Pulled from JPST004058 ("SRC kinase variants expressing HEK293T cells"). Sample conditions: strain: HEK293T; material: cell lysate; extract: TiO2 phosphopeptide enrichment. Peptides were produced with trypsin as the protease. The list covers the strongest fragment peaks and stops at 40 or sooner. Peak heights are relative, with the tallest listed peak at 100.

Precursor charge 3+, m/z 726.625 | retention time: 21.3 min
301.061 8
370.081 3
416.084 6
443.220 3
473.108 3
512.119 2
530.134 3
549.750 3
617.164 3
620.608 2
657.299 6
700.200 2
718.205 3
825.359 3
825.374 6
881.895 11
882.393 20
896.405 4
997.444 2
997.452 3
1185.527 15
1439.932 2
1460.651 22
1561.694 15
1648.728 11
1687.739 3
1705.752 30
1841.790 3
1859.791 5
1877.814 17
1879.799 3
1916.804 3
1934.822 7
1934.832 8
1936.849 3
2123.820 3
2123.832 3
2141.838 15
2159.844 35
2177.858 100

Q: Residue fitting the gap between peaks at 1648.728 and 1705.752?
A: The gap is 57.024, which matches glycine (G), residue mass 57.021.

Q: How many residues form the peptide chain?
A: It contains 19 residues.

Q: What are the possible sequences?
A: Y[+79.9663]GDGGSTFQSTTGHC[+57.0215]VHMR
Probability correct: 0.99
Could also be: none

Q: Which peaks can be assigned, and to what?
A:
| m/z | ion |
|---|---|
| 301.061 | b2 |
| 416.084 | b3 |
| 443.220 | y3 |
| 473.108 | b4 |
| 512.119 | b5-H2O |
| 530.134 | b5 |
| 549.750 | y9++ |
| 617.164 | b6 |
| 657.299 | y11++ |
| 700.200 | b7-H2O |
| 718.205 | b7 |
| 881.895 | y16++ |
| 882.393 | y16++ 13C |
| 896.405 | y7 |
| 997.444 | y8 |
| 1185.527 | y10 |
| 1460.651 | y12 |
| 1561.694 | y13 |
| 1648.728 | y14 |
| 1687.739 | y15-H2O |
| 1705.752 | y15 |
| 1859.791 | y17-H2O |
| 1877.814 | y17 |
| 1916.804 | y18-H2O |
| 1934.822 | y18 |
| 2177.858 | p |

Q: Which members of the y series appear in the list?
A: y3, y7, y8, y9, y10, y11, y12, y13, y14, y15, y16, y17 and y18.

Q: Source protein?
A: Heterogeneous nuclear ribonucleoprotein H (HNRNPH1, P31943), residues 276 to 294.

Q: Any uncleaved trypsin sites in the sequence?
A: The peptide contains none.

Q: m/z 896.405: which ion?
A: m/z 896.405 is due to y7, that is, the last 7 residues (GHCVHMR), charge 1+.